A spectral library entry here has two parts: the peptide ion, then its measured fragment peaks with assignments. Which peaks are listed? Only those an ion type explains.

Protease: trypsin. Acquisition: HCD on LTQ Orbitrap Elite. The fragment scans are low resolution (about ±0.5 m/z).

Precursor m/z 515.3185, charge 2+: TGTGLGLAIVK
147.08 | 28 "y1"
158.99 | 42 "b2"
242.08 | 14 "b3-H2O"
246.16 | 43 "y2"
260.17 | 17 "b3"
299.17 | 22 "b4-H2O"
357.26 | 15 "y7²⁺"
359.23 | 13 "y3"
402.26 | 15 "a5"
412.26 | 25 "b5-H2O or y4-H2O"
430.32 | 23 "y4"
436.33 | 11 "y9²⁺"
455.91 | 40 "y10-H2O²⁺"
506.25 | 80 "precursor-H2O²⁺"
600.46 | 100 "y6"
601.38 | 25 "y6 M+1"
713.50 | 29 "y7"
770.57 | 79 "y8"
771.60 | 27 "y8 M+1"
871.57 | 27 "y9"
928.63 | 11 "y10"
Est. probability: 0.99